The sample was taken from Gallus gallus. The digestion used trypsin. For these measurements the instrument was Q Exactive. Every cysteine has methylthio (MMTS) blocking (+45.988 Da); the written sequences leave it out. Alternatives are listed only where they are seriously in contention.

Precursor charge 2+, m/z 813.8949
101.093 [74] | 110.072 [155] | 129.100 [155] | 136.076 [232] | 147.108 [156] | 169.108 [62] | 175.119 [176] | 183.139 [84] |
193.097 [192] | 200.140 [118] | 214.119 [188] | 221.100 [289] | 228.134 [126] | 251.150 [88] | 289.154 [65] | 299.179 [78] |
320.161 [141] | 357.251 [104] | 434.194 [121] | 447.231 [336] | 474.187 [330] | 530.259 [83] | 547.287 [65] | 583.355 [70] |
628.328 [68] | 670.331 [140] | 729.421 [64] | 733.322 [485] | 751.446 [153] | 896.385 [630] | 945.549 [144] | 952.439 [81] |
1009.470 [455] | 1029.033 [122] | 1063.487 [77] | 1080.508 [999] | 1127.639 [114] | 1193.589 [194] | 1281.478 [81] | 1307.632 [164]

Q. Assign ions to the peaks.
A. 175.12 = y1; 447.23 = y4; 733.32 = y7; 896.39 = y8; 1009.47 = y9; 1080.51 = y10; 1193.59 = y11; 1307.63 = y12; 320.16 = b3; 547.29 = b5; 1063.49 = y10-NH3; 530.26 = b5-NH3; 193.10 = a2; 200.14 = internal-NI-CO; 214.12 = internal-VN; 228.13 = internal-NI; 136.08 = Imm-Y

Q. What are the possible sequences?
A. GYVNIALYGNDGNTR
Probability correct: 0.99
Not ruled out: n/a